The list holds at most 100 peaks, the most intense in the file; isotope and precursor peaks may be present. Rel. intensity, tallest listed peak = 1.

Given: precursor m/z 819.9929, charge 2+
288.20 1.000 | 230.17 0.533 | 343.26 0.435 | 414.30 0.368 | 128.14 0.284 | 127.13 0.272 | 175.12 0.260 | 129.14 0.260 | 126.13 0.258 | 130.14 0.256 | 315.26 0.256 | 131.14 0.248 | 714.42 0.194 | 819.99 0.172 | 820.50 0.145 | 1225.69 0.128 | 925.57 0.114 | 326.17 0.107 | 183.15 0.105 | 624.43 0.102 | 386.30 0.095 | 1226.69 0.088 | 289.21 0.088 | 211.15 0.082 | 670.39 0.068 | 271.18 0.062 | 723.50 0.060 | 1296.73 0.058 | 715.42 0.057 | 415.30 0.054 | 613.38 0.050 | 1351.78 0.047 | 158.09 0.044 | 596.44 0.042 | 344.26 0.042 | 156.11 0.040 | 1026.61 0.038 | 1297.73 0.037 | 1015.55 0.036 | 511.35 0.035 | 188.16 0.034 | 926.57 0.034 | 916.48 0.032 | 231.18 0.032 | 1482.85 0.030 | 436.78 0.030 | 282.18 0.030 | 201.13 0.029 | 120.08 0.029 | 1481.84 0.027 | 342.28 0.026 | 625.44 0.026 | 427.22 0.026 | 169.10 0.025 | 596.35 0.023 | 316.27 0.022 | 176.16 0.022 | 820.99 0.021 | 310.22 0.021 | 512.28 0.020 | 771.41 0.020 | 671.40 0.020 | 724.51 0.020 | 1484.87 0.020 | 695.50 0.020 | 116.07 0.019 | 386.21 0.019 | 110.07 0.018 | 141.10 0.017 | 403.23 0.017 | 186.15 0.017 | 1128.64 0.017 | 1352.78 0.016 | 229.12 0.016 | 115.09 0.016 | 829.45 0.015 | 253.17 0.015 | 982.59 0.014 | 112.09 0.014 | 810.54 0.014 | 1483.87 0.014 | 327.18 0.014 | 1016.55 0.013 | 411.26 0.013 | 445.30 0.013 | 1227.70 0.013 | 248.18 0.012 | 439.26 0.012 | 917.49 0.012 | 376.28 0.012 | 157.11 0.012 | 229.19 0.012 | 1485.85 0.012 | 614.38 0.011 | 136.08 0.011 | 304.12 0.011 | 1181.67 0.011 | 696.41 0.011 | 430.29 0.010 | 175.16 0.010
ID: [TMT6plex]-LAPIVSDTPLDIR (99%)
Molecular formula: C71[13C]4H128N17[15N]O22
Calculated monoisotopic mass: 1637.9555 Da
Explained intensity: 92%
Bonds covered: 11 of 12
Observed mass: 1637.971 Da
Order not fixed by the main ion series: P9-L10
Interpreted peaks:
112.09: imm(R-NH3)
126.13: reporter ion
127.13: reporter ion
128.14: reporter ion
129.14: reporter ion
130.14: reporter ion
131.14: reporter ion
141.10: int(AP-CO)
157.11: y1-H2O
158.09: y1-NH3
169.10: int(AP)
175.12: y1
183.15: int(PI-CO)
201.13: int(LD-CO)
211.15: int(PI)
229.12: int(LD)
230.17: cleaved tag
231.18: cleaved tag isotope
271.18: y2-NH3
282.18: int(API)
288.20: y2
289.21: y2 isotope
304.12: int(SDT)
310.22: int(PIV)
315.26: a1
316.27: a1 isotope
326.17: int(PLD)
327.18: int(PLD) isotope
343.26: b1
344.26: b1 isotope
386.21: y3-NH3
386.30: a2
403.23: y3
414.30: b2
415.30: b2 isotope
427.22: int(DTPL)
439.26: int(PLDI)
511.35: b3
512.28: int(PIVSD)
596.35: y5-NH3
596.44: a4
624.43: b4
625.44: b4 isotope
695.50: a5
696.41: y6-H2O
714.42: y6
715.42: y6 isotope
723.50: b5
724.51: b5 isotope
810.54: b6
819.99: precursor++
820.50: precursor++ isotope
820.99: precursor++ 2nd isotope
829.45: y7
916.48: y8
917.49: y8 isotope
925.57: b7
926.57: b7 isotope
1015.55: y9
1016.55: y9 isotope
1026.61: b8
1128.64: y10
1225.69: y11
1226.69: y11 isotope
1227.70: y11 2nd isotope
1296.73: y12
1297.73: y12 isotope
1351.78: b11
1352.78: b11 isotope

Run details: A single TMT-labelled proteomics run of an Erwinia sample, apparently testing acquisition settings (Top10 HCD, isolation width 2, stepped collision energy 45, 60 min gradient). Peptides were produced with trypsin as the protease. Precursors were fragmented using HCD.